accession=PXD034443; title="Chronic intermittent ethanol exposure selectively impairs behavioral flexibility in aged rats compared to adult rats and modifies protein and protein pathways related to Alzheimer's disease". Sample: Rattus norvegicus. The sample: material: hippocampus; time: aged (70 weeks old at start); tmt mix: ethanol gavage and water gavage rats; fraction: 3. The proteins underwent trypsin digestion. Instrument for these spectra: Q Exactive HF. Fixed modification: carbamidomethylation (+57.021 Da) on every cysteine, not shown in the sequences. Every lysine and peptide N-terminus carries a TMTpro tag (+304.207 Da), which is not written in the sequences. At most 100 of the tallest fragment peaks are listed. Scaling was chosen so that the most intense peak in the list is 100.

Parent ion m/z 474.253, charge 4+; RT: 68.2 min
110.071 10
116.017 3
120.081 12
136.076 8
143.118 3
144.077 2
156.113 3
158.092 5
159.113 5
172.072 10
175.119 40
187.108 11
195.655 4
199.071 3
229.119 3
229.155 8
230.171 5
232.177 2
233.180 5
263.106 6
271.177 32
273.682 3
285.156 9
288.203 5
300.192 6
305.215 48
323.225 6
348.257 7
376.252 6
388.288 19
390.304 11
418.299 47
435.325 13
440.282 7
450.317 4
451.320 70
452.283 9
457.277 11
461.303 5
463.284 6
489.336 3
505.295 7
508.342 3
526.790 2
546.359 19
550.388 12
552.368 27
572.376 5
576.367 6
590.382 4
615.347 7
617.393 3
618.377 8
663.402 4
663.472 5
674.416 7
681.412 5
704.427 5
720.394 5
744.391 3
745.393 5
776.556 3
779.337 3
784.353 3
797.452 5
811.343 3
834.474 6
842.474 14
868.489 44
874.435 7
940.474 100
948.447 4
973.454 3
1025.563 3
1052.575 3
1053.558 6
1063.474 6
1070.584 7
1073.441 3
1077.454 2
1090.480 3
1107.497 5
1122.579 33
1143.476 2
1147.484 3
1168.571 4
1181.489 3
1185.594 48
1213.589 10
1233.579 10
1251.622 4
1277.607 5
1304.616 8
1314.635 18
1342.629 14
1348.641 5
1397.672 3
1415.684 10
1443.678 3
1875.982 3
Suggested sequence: LQAGIDLCETK + a calcium ion in place of two protons (+37.947 Da) (site open) (90%)
From protein: Isoaspartyl peptidase/L-asparaginase (Asrgl1, Q8VI04)
Location: 316-326
Fragment annotation:
tag ion	305.215
a1	390.304
b1	418.299
y1	451.320
b2	546.359
y2	552.368
b3	617.393
y3-H2O	663.402
b4	674.416
y3	681.412
b6	940.474
a7	1025.563
b7	1053.558
y6-NH3	1090.480
y6	1107.497
a8	1185.594
b8	1213.589
y8	1277.607
a9	1314.635
b9	1342.629
y9	1348.641
a10	1415.684
b10	1443.678